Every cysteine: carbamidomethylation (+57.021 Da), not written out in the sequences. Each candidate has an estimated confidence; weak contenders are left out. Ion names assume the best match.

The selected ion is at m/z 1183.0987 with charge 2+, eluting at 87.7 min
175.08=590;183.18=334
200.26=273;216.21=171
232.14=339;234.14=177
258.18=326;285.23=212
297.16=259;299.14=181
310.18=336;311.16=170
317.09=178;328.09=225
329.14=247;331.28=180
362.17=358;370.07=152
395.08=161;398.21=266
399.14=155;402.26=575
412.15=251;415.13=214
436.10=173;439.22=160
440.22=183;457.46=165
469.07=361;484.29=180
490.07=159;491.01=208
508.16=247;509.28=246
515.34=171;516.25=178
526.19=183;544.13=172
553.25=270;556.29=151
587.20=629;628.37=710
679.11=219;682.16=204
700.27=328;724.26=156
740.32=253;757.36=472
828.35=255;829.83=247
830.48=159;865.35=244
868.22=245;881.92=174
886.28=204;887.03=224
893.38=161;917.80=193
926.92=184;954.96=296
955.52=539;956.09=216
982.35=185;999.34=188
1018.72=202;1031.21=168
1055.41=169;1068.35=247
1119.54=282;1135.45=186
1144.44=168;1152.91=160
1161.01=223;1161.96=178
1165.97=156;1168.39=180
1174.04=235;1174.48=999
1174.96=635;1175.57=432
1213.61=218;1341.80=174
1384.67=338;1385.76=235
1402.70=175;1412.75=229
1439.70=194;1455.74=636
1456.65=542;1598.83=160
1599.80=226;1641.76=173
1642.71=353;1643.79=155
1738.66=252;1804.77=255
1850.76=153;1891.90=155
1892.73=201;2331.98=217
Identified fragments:
mz,ion
175.08,y1
183.18,b2-NH3
200.26,b2
232.14,y2
310.18,b3-H2O
328.09,b3
331.28,y3
402.26,y4
439.22,b4-H2O
440.22,b4-NH3
515.34,y5
516.25,a5
526.19,b5-H2O
544.13,b5
628.37,y6
740.32,b13^2 or y7-NH3
757.36,y7
829.83,y15^2
865.35,a7
893.38,b7
954.96,y17^2
1135.45,b10
1174.48,parent-H2O^2
1174.96,parent-NH3^2
1213.61,y11-NH3
1384.67,y13-NH3
1385.76,y13-NH3+i
1455.74,y14-NH3
1456.65,y14-NH3+i
1850.76,b16
1891.90,y17-NH3
1892.73,y17-NH3+i
First choice: KAQESYWAGNSTREELLAVGR (0.99)
Chemical formula: C102H161N31O34; Monoisotopic mass: 2364.1822 Da; Error: +0.3 ppm; Bonds covered: 14 of 20; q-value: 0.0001; Species: Escherichia coli

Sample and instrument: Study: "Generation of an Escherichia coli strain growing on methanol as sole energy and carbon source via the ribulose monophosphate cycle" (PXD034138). Sample species: Escherichia coli. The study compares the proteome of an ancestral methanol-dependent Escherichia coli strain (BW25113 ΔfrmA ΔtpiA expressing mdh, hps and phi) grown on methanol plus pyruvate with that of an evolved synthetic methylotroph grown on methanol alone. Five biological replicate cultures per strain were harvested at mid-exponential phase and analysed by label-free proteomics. Sample details: material: cells. Proteins were digested with trypsin. Instrument: Orbitrap Fusion Lumos. Fragment tolerance: 0.5 m/z.